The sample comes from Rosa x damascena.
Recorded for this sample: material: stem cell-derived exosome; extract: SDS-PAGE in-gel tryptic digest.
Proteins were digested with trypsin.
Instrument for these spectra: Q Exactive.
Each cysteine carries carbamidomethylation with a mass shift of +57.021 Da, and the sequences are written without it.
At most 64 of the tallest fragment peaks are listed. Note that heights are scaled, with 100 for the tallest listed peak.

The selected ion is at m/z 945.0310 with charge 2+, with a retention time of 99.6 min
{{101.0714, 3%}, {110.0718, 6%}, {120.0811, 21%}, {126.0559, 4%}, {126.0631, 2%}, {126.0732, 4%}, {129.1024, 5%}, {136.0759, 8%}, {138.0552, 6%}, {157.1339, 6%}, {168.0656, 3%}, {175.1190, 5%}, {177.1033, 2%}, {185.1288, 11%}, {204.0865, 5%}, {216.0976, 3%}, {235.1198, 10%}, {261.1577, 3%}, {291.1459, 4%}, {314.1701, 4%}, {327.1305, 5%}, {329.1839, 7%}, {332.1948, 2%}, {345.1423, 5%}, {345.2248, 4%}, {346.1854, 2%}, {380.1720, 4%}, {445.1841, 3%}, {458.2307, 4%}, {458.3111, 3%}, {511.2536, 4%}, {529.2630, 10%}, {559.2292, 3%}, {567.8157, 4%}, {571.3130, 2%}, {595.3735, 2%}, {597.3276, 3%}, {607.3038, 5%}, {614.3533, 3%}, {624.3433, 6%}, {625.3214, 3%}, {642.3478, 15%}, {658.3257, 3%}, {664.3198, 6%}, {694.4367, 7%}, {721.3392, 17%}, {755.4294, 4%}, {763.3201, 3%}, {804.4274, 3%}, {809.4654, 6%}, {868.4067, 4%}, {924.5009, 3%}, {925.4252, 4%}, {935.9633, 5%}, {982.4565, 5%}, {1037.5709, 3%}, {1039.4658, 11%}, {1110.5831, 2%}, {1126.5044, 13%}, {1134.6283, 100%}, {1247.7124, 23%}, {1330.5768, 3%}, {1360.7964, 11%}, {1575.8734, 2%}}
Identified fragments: 175.1190 y1 +R; 345.2248 y3 +GL; 458.3111 y4 +L; 595.3735 y5 +H; 694.4367 y6 +V; 809.4654 y7 +D; 924.5009 y8 +D; 1037.5709 y9 +L; 1134.6283 y10 +P; 567.8157 y10++; 1247.7124 y11 +L; 1360.7964 y12 +L; 1575.8734 y14 +SQ; 185.1288 b2 +AI; 314.1701 b3 +E; 529.2630 b5 +SQ; 642.3478 b6 +L; 755.4294 b7 +L; 511.2536 b5-H2O; 624.3433 b6-H2O; 625.3214 b6-NH3; 157.1339 a2; 614.3533 a6; 216.0976 int SQ; 327.1305 int ESQ-H2O; 329.1839 int SQL; 345.1423 int ESQ; 101.0714 Imm-Q; 110.0718 Imm-H
Rank 1: AIESQLLPLDDVHLGLR [99%]
Precursor error: +3.0 ppm
Backbone bonds with an ion: 13 of 16
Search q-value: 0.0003
Protein match: Putative alpha-mannosidase (RchiOBHm_Chr2g0176471, A0A2P6S6P1)
Residues: 88-104
Order taken from the database: A1-I2, S4-Q5, G15-L16